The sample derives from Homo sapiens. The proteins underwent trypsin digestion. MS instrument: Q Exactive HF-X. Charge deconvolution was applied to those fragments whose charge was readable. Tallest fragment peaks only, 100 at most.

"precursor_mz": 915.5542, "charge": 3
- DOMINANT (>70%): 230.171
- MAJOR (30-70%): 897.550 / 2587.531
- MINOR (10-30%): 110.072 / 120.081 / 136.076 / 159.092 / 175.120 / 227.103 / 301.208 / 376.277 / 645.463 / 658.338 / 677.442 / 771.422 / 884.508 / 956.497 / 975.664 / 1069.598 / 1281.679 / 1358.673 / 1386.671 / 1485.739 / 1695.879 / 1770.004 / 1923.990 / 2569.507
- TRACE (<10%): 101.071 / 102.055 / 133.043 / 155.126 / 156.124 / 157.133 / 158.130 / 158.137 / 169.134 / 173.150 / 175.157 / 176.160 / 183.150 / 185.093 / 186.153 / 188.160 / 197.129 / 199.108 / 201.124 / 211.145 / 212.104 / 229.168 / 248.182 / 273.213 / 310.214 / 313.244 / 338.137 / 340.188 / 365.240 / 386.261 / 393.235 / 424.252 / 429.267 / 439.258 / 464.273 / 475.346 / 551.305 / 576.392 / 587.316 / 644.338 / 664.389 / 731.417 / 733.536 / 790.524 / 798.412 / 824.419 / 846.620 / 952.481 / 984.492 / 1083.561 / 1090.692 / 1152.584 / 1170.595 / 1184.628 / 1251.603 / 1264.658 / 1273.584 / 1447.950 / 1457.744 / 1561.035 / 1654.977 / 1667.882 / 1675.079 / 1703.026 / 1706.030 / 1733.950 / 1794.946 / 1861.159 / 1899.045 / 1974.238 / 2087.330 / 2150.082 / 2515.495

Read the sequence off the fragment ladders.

Precursor neutral mass is 2743.641 Da (m/z 915.5542, charge state 3+).

y ladder from the C-terminus, baseline water + proton = 19.018:
y1 376.277: +357.259 = K(+229.16)
y2 733.536: +357.259 = K(+229.16)
y3 846.620: +113.084 = L/I
y4 975.664: +129.044 = E
y5 1090.692: +115.028 = D
y6 1447.950: +357.258 = K(+229.16)
y7 1561.035: +113.085 = L/I
y8 1675.079: +114.044 = N
y9 1861.159: +186.080 = W
y10 1974.238: +113.079 = L/I
y11 2087.330: +113.092 = L/I
From the last y ion to the whole peptide (MH+): 657.32 = a gap (residues unknown)

b series | from N-terminus | start H+ (1.007):
b1 301.208: +300.201 = A with the terminal +229.16
b2 429.267: +128.059 = Q
b4 658.338: +229.071 = tentatively D + N, order unknown
b5 771.422: +113.084 = L/I
b6 884.508: +113.086 = L/I
b8 1184.628: +300.120 = tentatively H + Y, or N + W, order unknown
b10 1654.977: +470.349 = tentatively K(+229.16) + L/I, order unknown
b11 1770.004: +115.027 = D
b12 1899.045: +129.041 = E
MH+ minus water minus the last b ion: 827.59 = a gap (residues unknown)

The steps fix [TMT6plex]-AQ[229.071]LLWNLK[TMT6plex]DELK[TMT6plex]K[TMT6plex], where a mass stands for residues that they leave open. L = Leu or Ile.

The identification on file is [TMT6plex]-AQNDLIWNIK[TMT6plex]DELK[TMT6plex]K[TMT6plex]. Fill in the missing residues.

229.071 Da is ND, whose residues add up to 229.070.
The peptide's calculated mass is 2743.641 Da.

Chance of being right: 99%
Fragment annotation: {"376.277": "y1", "733.536": "y2", "846.620": "y3", "975.664": "y4", "1090.692": "y5", "1447.950": "y6", "1561.035": "y7", "1675.079": "y8", "1861.159": "y9", "1974.238": "y10", "2087.330": "y11", "301.208": "b1", "429.267": "b2", "658.338": "b4", "771.422": "b5", "884.508": "b6", "1184.628": "b8", "1654.977": "b10", "1770.004": "b11", "1899.045": "b12", "273.213": "a1", "101.071": "immonium Q", "102.055": "immonium E", "159.092": "immonium W", "230.171": "tag ion"}